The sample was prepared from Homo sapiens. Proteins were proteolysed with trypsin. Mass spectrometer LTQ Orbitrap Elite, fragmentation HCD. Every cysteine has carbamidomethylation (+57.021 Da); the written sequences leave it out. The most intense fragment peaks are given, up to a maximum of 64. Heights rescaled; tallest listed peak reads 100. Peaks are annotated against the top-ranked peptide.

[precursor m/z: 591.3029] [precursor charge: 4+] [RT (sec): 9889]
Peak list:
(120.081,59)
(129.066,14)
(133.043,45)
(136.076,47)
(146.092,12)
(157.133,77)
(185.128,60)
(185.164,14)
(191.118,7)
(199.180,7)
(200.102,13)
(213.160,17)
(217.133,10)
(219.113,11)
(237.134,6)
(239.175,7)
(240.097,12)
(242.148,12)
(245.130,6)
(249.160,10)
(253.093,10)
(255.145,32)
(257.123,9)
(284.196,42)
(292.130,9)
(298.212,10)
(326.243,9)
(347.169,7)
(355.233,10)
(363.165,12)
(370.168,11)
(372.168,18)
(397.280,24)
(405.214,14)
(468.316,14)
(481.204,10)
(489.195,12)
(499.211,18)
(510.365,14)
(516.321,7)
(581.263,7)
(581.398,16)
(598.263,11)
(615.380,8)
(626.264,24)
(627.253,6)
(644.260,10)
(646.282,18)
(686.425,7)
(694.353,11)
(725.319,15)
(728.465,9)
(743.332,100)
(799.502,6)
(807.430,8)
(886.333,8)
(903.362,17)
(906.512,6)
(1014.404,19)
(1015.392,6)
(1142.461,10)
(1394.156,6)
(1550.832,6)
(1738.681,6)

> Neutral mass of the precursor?
(m/z − 1.00728) × 4 = 2361.182 Da.

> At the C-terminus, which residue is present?
V, valine.

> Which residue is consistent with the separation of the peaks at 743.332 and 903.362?
The step is 160.030; cysteine (C) with carbamidomethylation has residue mass 160.031 and matches it.

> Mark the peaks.
255.145 y2 +HV
370.168 y3 +D
499.211 y4 +E
646.282 y5 +F
743.332 y6 +P
372.168 y6++
903.362 y7 +C
185.128 b2 +AL
284.196 b3 +V
397.280 b4 +L
510.365 b5 +I
581.398 b6 +A
728.465 b7 +F
799.502 b8 +A
237.134 y2-H2O
481.204 y4-H2O
725.319 y6-H2O
363.165 y6-H2O++
1014.404 y8-NH3
1142.461 y9-NH3
157.133 a2
185.164 LV-CO internal
191.118 AF-CO internal
200.102 AQ internal
213.160 LV internal
219.113 AF internal
242.148 LQ internal
253.093 DH internal
257.123 QQ internal
292.130 QY internal
298.212 LIA internal
326.243 LVL internal
347.169 FAQ internal
405.214 QYL internal
489.195 PFED internal
120.081 F immonium
133.043 C(cam) immonium
136.076 Y immonium

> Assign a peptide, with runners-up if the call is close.
ALVLIAFAQYLQQCPFEDHV (prob. 0.99)

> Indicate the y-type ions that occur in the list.
y2, y3, y4, y5, y6 and y7.

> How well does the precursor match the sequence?
Calc. m/z 591.3030, error -0.1 ppm.

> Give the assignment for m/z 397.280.
At m/z 397.280: b4, corresponding to the first 4 residues (ALVL), charge 1+.

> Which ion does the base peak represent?
That peak, m/z 743.332, is y6: the last 6 residues (PFEDHV), charge 1+.